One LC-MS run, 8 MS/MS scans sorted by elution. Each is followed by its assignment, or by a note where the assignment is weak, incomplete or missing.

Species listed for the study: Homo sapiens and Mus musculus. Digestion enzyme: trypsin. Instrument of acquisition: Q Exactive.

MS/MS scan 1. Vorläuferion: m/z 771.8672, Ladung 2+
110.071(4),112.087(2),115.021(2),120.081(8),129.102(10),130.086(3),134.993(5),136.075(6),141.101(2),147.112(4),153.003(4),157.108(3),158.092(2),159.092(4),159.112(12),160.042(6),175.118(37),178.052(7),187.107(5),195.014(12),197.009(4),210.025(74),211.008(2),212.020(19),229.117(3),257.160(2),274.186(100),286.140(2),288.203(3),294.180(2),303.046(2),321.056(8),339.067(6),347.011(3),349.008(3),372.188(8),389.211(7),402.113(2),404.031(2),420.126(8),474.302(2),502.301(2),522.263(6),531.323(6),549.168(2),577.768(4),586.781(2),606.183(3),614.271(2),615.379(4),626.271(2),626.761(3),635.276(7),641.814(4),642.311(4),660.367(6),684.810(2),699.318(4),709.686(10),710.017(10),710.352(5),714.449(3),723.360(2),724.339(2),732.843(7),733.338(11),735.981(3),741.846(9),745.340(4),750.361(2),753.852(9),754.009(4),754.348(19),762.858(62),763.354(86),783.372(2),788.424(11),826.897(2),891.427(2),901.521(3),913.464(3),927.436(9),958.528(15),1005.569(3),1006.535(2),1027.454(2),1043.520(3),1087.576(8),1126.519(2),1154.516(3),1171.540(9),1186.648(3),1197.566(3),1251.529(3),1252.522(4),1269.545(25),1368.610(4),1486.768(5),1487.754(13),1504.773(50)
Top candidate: QNQEYQVLLDVR with a calcium ion in place of two protons (+37.947 Da); the site is not settled, probability 90%
Precursor neutral mass: 1541.720 Da
Fragment annotation: 175.12 y(1), 274.19 y(2), 389.21 y(3), 502.30 y(4), 615.38 y(5), 714.45 y(6), 1005.57 y(8), 586.78 y(9)++, 1154.52 b(9), 1269.55 b(10), 1368.61 b(11), 157.11 y(1)-H2O, 158.09 y(1)-NH3, 257.16 y(2)-NH3, 372.19 y(3)-NH3, 577.77 y(9)-H2O++, 641.81 y(10)-H2O++, 699.32 y(11)-NH3++, 1251.53 b(10)-H2O, 1252.52 b(10)-NH3, 1126.52 a(9), 762.86 prec-H2O++, 763.35 prec-NH3++, 229.12 LD internal, 112.09 immonium R-NH3, 136.08 immonium Y, 642.31 y(10)-H2O++ M+1

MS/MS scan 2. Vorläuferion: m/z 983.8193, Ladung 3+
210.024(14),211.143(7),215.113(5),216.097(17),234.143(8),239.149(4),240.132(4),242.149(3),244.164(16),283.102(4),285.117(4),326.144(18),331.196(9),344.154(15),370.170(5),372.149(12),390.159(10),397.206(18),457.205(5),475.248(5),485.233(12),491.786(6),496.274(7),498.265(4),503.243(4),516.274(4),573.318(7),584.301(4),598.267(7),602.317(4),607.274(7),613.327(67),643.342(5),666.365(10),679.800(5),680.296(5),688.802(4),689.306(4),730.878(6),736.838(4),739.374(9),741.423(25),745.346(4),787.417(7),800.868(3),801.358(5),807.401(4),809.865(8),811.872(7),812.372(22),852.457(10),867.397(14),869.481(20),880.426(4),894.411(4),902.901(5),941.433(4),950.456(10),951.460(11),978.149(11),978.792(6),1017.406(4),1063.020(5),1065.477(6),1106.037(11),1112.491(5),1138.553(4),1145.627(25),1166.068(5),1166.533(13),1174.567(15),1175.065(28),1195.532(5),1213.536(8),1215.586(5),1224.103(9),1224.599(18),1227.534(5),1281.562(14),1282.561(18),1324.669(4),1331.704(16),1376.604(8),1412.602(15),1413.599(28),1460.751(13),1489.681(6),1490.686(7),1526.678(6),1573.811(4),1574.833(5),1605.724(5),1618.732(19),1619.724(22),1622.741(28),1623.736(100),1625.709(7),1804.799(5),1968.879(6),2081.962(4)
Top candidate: SSQSIVHSN[+0.9840]GNTYLEWYLQKPGQSPK, probability 95%
Formula: C131H197N35O43
Error: +1.9 ppm
Intensity explained: 56%
Precursor neutral mass: 2948.436 Da
Fragment annotation: 244.16 y(2), 331.20 y(3), 516.27 y(5), 613.33 y(6), 741.42 y(7), 869.48 y(8), 491.79 y(9)++, 1145.63 y(10), 573.32 y(10)++, 1331.70 y(11), 666.37 y(11)++, 1460.75 y(12), 730.88 y(12)++, 1573.81 y(13), 787.42 y(13)++, 1106.04 y(19)++, 1174.57 y(20)++, 1224.10 y(21)++, 390.16 b(4), 503.24 b(5), 602.32 b(6), 739.37 b(7), 941.43 b(9), 1112.49 b(11), 1213.54 b(12), 607.27 b(12)++, 1376.60 b(13), 688.80 b(13)++, 1489.68 b(14), 745.35 b(14)++, 1618.73 b(15), 809.87 b(15)++, 1804.80 b(16), 902.90 b(16)++, 498.27 y(5)-H2O, 852.46 y(8)-NH3, 1166.07 y(20)-NH3++, 1215.59 y(21)-NH3++, 285.12 b(3)-H2O, 372.15 b(4)-H2O, 485.23 b(5)-H2O, 584.30 b(6)-H2O, 1195.53 b(12)-H2O, 598.27 b(12)-H2O++, 679.80 b(13)-H2O++, 680.30 b(13)-NH3++, 736.84 b(14)-NH3++, 800.87 b(15)-H2O++, 801.36 b(15)-NH3++, 475.25 a(5), 978.15 prec-NH3+++, 216.10 SQ internal, 242.15 LQ internal, 370.17 PGQS internal, 689.31 b(13)++ M+1, 1175.07 y(20)++ M+1, 1224.60 y(21)++ M+1, 1490.69 b(14) M+1, 1619.72 b(15) M+1

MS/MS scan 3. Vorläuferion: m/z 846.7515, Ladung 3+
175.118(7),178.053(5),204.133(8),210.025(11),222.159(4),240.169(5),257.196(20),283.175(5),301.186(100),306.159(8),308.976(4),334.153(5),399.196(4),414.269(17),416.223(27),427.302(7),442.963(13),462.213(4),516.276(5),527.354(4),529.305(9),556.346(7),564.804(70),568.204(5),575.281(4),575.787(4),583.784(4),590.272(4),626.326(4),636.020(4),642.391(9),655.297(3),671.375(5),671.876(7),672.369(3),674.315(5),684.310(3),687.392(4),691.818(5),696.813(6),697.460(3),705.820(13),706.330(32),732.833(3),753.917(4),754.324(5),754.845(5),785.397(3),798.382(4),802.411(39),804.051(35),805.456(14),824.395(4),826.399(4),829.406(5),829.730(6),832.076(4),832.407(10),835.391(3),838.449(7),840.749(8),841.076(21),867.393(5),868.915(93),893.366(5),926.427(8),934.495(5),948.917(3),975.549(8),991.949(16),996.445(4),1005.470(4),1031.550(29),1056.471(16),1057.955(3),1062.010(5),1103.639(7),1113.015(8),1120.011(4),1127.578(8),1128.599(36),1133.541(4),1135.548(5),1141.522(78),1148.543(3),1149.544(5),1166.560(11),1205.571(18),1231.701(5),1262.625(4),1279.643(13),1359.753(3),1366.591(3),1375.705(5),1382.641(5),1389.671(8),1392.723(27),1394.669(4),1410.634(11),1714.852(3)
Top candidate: KKGLEMDPIDC[+57.0215]TPPEYILPGSR, carrying a sodium ion in place of a proton (+21.982 Da) at an undetermined site, probability 90%
Precursor neutral mass: 2537.233 Da
Fragment annotation: 175.12 y(1), 416.22 y(4), 529.31 y(5), 642.39 y(6), 805.46 y(7), 934.50 y(8), 1031.55 y(9), 516.28 y(9)++, 1128.60 y(10), 564.80 y(10)++, 1389.67 y(12), 868.92 y(15)++, 926.43 y(16)++, 991.95 y(17)++, 1056.47 y(18)++, 1113.02 y(19)++, 1141.52 y(20)++, 1205.57 y(21)++, 804.05 y(21)+++, 257.20 b(2), 427.30 b(4), 556.35 b(5), 802.41 b(7), 575.28 b(10)++, 655.30 b(11)++, 1410.63 b(12), 705.82 b(12)++, 867.39 b(15)++, 948.92 b(16)++, 1005.47 b(17)++, 1062.01 b(18)++, 399.20 y(4)-NH3, 754.85 y(13)-H2O++, 240.17 b(2)-NH3, 696.81 b(12)-H2O++, 1382.64 a(12), 840.75 prec-H2O+++, 841.08 prec-NH3+++, 575.79 b(10)++ M+1

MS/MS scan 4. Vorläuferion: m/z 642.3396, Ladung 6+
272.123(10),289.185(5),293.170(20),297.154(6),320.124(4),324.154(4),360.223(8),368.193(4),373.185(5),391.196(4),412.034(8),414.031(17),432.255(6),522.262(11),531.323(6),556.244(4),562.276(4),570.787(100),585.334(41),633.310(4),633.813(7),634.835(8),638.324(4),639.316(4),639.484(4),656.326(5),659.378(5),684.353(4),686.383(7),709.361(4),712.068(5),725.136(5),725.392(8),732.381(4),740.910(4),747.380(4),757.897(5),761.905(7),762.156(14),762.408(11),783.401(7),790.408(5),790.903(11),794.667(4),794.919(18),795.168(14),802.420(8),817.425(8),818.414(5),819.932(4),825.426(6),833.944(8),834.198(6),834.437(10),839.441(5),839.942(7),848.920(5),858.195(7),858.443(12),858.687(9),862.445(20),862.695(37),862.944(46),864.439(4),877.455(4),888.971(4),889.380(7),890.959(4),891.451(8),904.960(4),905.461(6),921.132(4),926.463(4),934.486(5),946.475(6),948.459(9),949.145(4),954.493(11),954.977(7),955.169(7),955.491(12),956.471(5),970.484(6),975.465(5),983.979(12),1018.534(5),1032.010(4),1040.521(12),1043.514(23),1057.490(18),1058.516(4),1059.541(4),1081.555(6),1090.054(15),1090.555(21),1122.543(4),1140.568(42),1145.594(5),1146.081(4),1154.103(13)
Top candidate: ALAFNGVMFGDRPLKINHSNN[+0.9840]AIVKPPEMTPQAAAK, probability 45%; else ALAFN[+0.9840]GVMFGDRPLKINHSNNAIVKPPEMTPQAAAK, probability 30%; else ALAFNGVMFGDRPLKINHSN[+0.9840]NAIVKPPEMTPQAAAK, probability 10%; else anything else, probability 15%
The fragments leave the site open.
Precursor neutral mass: 3847.994 Da
Fragment annotation, taking the likeliest candidate: 289.19 y(3), 360.22 y(4), 585.33 y(6), 293.17 y(6)++, 686.38 y(7), 817.43 y(8), 1043.51 y(10), 522.26 y(10)++, 1140.57 y(11), 570.79 y(11)++, 634.84 y(12)++, 740.91 y(14)++, 833.94 y(16)++, 890.96 y(17)++, 934.49 y(18)++, 1059.54 y(29)+++, 562.28 y(11)-NH3++, 825.43 y(16)-NH3++, 297.15 PQA internal, 320.12 FGD internal, 324.15 PPE internal, 368.19 PQAA internal, 556.24 PPEMT internal

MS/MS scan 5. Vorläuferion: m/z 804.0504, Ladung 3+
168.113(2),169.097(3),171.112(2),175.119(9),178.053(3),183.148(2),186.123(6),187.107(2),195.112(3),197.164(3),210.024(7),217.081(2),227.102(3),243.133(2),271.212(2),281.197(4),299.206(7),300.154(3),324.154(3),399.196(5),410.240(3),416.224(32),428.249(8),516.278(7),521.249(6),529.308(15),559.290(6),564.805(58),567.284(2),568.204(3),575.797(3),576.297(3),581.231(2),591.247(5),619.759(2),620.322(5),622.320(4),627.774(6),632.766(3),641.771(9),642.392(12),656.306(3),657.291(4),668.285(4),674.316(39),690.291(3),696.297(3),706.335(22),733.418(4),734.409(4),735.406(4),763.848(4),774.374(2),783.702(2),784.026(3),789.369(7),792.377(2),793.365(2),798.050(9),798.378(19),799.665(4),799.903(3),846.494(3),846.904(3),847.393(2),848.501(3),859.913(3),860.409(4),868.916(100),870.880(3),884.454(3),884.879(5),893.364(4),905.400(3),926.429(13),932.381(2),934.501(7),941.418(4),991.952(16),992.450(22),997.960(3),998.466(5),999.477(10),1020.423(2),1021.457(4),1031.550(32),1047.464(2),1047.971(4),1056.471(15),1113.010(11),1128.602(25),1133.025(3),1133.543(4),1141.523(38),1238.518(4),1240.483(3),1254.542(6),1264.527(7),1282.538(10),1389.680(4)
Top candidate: KGLEMDPIDC[+57.0215]TPPEYILPGSR and a sodium ion in place of a proton (+21.982 Da), position not fixed by the fragments, probability 90%
Precursor neutral mass: 2409.129 Da
Fragment annotation: 175.12 y(1), 416.22 y(4), 529.31 y(5), 642.39 y(6), 934.50 y(8), 1031.55 y(9), 516.28 y(9)++, 1128.60 y(10), 564.81 y(10)++, 1389.68 y(12), 763.85 y(13)++, 868.92 y(15)++, 926.43 y(16)++, 991.95 y(17)++, 1056.47 y(18)++, 1113.01 y(19)++, 1141.52 y(20)++, 186.12 b(2), 299.21 b(3), 428.25 b(4), 559.29 b(5), 674.32 b(6), 884.45 b(8), 1021.46 b(9), 591.25 b(10)++, 1282.54 b(11), 641.77 b(11)++, 884.88 b(15)++, 941.42 b(16)++, 997.96 b(17)++, 399.20 y(4)-NH3, 859.91 y(15)-H2O++, 860.41 y(15)-NH3++, 1047.46 y(18)-H2O++, 168.11 b(2)-H2O, 169.10 b(2)-NH3, 281.20 b(3)-H2O, 410.24 b(4)-H2O, 656.31 b(6)-H2O, 657.29 b(6)-NH3, 1264.53 b(11)-H2O, 632.77 b(11)-H2O++, 271.21 a(3), 1254.54 a(11), 798.05 prec-H2O+++, 798.38 prec-NH3+++, 171.11 GL internal, 195.11 PP internal, 227.10 PE internal, 243.13 LE internal, 300.15 GLE internal, 324.15 PPE internal, 992.45 y(17)++ M+1, 998.47 b(17)++ M+1, 1047.97 y(18)-H2O++ M+1

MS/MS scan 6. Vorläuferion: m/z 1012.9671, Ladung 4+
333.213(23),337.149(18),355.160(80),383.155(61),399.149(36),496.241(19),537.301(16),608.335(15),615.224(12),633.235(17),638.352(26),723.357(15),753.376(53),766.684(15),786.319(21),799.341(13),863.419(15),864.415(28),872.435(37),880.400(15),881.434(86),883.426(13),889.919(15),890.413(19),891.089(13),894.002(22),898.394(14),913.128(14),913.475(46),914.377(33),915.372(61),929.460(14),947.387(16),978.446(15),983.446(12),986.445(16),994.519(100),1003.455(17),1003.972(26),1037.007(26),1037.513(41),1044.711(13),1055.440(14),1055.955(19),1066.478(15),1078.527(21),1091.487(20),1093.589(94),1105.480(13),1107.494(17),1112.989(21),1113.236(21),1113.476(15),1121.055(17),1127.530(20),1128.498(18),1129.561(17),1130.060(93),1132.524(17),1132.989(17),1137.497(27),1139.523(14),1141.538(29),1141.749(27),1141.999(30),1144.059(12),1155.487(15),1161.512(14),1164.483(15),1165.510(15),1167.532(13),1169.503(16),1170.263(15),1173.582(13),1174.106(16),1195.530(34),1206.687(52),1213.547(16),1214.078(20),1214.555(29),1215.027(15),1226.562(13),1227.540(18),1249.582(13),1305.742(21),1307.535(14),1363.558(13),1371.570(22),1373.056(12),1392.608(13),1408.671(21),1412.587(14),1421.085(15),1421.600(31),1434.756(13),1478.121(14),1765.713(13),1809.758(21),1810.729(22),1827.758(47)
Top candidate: EEGTSEPPREN[+0.9840]GLDEGEPGDETTGQEVIVIQDTGFSVK selected as M+2, probability 90%
Formula: C169H264N44O71
Intensity explained: 32%
Precursor neutral mass: 4047.839 Da (M+2 peak)
Fragment annotation: 333.21 y(3), 537.30 y(5), 638.35 y(6), 753.38 y(7), 881.43 y(8), 994.52 y(9), 1093.59 y(10), 1206.69 y(11), 1305.74 y(12), 633.24 b(6), 983.45 b(9), 1827.76 b(17), 914.38 b(17)++, 1371.57 b(26)++, 1421.09 b(27)++, 863.42 y(8)-H2O, 864.42 y(8)-NH3, 399.15 b(4)-H2O, 615.22 b(6)-H2O, 1809.76 b(17)-H2O, 1810.73 b(17)-NH3, 1412.59 b(27)-NH3++

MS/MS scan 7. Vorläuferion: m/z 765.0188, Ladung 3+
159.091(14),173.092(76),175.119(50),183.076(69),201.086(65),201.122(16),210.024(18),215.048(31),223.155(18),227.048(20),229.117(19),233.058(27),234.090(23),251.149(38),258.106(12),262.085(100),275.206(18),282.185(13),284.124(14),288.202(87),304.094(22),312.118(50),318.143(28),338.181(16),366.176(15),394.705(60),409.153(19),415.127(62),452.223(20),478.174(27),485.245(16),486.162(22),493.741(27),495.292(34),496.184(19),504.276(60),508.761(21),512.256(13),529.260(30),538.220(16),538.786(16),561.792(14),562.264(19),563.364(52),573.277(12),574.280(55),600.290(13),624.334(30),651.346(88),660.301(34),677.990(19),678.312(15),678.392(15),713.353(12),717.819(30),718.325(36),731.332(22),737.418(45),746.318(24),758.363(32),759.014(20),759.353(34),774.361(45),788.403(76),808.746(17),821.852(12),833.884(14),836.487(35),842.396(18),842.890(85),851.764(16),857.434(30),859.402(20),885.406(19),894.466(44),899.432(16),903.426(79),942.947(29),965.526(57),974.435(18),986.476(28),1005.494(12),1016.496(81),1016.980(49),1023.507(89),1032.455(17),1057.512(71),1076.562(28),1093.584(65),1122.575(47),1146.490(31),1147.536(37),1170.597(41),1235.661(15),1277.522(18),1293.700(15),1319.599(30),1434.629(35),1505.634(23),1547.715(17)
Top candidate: TC[+57.0215]FSLHLDGN[+0.9840]MLDHFSELR, probability 98%
Formula: C99H149N27O32S2
Error: +1.8 ppm
Intensity explained: 46%
Precursor neutral mass: 2292.035 Da
Fragment annotation: 175.12 y(1), 288.20 y(2), 504.28 y(4), 651.35 y(5), 788.40 y(6), 394.71 y(6)++, 903.43 y(7), 452.22 y(7)++, 508.76 y(8)++, 574.28 y(9)++, 1319.60 y(11), 660.30 y(11)++, 1434.63 y(12), 717.82 y(12)++, 1547.72 y(13), 774.36 y(13)++, 842.89 y(14)++, 899.43 y(15)++, 942.95 y(16)++, 677.99 y(17)+++, 731.33 y(18)+++, 262.09 b(2), 409.15 b(3), 496.18 b(4), 746.32 b(6), 859.40 b(7), 974.44 b(8), 1146.49 b(10), 1277.52 b(11), 1505.63 b(13), 821.85 b(14)++, 833.88 y(14)-H2O++, 478.17 b(4)-H2O, 234.09 a(2), 759.01 prec-H2O+++, 201.12 SL internal, 223.16 LH-CO internal, 229.12 LD internal, 251.15 LH internal, 304.09 GN[+0.9840]M internal, 338.18 SLH internal, 366.18 HLD internal, 718.33 y(12)++ M+1, 759.35 prec-H2O+++ M+1

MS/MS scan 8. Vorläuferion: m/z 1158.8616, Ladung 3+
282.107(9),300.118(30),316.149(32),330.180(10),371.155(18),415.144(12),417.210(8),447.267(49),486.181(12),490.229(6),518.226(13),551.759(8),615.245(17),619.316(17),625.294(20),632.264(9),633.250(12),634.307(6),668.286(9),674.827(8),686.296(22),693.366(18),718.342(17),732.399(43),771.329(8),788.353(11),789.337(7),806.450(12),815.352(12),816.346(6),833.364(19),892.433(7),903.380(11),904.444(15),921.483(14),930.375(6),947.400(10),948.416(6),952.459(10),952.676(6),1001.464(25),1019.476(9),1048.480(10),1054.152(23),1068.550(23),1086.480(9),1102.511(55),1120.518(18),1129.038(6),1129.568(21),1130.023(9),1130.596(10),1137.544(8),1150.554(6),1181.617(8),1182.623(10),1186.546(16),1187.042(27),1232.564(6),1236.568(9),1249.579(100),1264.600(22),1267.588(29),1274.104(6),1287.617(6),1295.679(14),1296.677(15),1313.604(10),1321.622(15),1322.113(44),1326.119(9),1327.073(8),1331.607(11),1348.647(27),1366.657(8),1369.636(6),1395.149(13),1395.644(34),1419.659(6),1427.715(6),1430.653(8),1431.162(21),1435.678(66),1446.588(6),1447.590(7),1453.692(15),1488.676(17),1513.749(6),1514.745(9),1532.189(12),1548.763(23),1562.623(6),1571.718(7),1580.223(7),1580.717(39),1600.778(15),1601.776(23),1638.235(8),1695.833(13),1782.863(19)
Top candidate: no peptide assigned
Precursor neutral mass: 3473.563 Da